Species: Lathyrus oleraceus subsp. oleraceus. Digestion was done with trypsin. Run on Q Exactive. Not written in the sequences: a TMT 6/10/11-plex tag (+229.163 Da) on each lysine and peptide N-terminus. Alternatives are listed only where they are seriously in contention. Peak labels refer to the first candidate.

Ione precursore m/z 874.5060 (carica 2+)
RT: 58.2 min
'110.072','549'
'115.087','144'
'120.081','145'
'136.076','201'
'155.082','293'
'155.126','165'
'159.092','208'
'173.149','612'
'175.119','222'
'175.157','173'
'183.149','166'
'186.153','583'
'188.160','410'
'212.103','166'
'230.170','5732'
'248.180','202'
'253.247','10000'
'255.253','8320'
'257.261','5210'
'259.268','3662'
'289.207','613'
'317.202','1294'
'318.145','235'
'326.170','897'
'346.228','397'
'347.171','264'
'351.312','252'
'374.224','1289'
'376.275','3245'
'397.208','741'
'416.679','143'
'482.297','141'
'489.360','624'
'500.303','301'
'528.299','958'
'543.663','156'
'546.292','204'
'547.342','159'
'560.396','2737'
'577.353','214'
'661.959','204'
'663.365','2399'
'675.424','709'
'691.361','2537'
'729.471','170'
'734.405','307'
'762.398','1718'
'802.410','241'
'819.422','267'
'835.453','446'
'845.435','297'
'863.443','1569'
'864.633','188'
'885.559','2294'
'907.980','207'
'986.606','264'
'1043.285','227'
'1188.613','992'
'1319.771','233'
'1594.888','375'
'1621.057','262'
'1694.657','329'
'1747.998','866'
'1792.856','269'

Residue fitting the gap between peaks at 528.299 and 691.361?
The gap comes to 163.062. The residue that fits is tyrosine (Y), residue mass 163.063.

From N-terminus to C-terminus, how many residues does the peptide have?
Residues: 13.

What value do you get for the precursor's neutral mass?
Computed: 1746.997 Da. Method: (m/z − 1.00728) × 2.

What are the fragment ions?
tag ion 230.170
y1 376.275
y3 560.396
b5 691.361
a5 663.365
y6 885.559
b6 762.398
b7 863.443
b1 317.202
b2 374.224
b10 1188.613
b4 528.299
PLD internal 326.170
precursor 1747.998
PLDA internal 397.208
y4 675.424
y2 489.360
a1 289.207
a7 835.453
a2 346.228
a6 734.405
a4 500.303
b7-18 845.435
y7 986.606
PGY internal 318.145
imm Y 136.076
GPG internal 212.103

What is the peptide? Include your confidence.
1) SGPGYATPLDAIK | 99%

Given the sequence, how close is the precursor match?
Against the calculated m/z of 874.5034, the error is +3.0 ppm.